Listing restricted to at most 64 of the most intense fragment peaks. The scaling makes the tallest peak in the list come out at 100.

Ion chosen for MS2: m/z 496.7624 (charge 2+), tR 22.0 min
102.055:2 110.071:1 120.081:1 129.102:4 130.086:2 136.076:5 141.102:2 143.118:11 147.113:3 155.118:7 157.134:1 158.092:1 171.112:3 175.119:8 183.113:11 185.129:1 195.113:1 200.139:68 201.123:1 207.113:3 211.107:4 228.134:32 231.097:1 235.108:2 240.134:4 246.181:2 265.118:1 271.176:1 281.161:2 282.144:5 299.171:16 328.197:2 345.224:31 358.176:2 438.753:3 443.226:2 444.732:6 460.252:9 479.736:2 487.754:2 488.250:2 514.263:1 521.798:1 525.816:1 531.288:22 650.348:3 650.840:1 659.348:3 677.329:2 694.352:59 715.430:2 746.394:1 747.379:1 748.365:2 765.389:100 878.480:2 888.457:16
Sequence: NLAYADGLR (confidence 99%)
PTMs: none
Elemental formula: C43H69N13O14
Error: +1.6 ppm
Intensity explained: 83%
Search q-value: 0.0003
Protein match: Uncharacterized protein (Amuc_1656, B2UM31)
Species: Akkermansia muciniphila
Residues the ladder does not order: G7-L8
Peak labels:
m/z 175.12: y1
m/z 345.22: y3
m/z 460.25: y4
m/z 531.29: y5
m/z 694.35: y6
m/z 765.39: y7
m/z 878.48: y8
m/z 228.13: b2
m/z 299.17: b3
m/z 158.09: y1-NH3
m/z 328.20: y3-NH3
m/z 443.23: y4-NH3
m/z 514.26: y5-NH3
m/z 677.33: y6-NH3
m/z 747.38: y7-H2O
m/z 748.37: y7-NH3
m/z 211.11: b2-NH3
m/z 281.16: b3-H2O
m/z 282.14: b3-NH3
m/z 200.14: a2
m/z 271.18: a3
m/z 487.75: precursor-H2O++
m/z 488.25: precursor-NH3++
m/z 143.12: int GL-CO
m/z 157.13: int LA-CO
m/z 171.11: int GL
m/z 185.13: int LA
m/z 207.11: int AY-CO
m/z 235.11: int AY
m/z 136.08: Y immonium

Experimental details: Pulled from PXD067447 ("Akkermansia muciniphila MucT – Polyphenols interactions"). Sample origin: Akkermansia muciniphila ATCC BAA-835. Conditions of this sample: strain: MucT (ATCC BAA-835); material: cells; medium: basal medium; treatment: vehicle control; time: 12 h. Cleaved with trypsin. The spectra come from Orbitrap Exploris 480, and fragmentation was by HCD.